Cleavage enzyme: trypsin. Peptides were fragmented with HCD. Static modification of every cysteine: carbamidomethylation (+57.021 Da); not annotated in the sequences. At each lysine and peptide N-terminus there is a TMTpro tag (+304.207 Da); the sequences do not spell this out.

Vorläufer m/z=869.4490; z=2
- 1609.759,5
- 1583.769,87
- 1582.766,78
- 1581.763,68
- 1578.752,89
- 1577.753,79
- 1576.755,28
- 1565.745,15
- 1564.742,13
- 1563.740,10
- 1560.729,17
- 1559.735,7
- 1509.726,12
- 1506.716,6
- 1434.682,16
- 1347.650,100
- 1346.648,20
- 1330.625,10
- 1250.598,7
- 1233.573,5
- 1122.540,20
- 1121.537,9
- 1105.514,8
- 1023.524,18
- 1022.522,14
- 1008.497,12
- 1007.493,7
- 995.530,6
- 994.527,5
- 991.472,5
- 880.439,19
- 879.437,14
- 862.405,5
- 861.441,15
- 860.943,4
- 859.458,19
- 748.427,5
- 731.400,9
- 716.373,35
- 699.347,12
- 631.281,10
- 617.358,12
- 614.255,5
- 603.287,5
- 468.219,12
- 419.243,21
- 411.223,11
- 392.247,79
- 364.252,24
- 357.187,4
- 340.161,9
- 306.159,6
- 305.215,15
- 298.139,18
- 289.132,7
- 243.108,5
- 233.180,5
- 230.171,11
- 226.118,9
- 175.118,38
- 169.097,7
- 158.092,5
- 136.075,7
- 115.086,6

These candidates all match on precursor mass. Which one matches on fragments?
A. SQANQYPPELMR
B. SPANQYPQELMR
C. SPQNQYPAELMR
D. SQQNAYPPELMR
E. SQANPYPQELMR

C fits best.

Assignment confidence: confident, 99%
Peak identities:
- 392.247: b1
- 175.118: y1
- 716.373: y6
- 364.252: a1
- 419.243: y3
- 1346.648: y11
- 859.458: b5
- 298.139: internal-PAE
- 305.215: intact tag
- 879.437: y7
- 1022.522: b6
- 617.358: b3
- 699.347: y6-NH3
- 468.219: internal-PQNQ
- 411.223: internal-PAEL
- 631.281: internal-PQNQY
- 1121.537: y9
- 731.400: b4
- 340.161: internal-PQN
- 289.132: y2-NH3
- 1007.493: y8
- 136.075: Y immonium
- 995.530: a6 isotope
- 306.159: y2
- 994.527: a6
- 158.092: y1-NH3
- 862.405: y7-NH3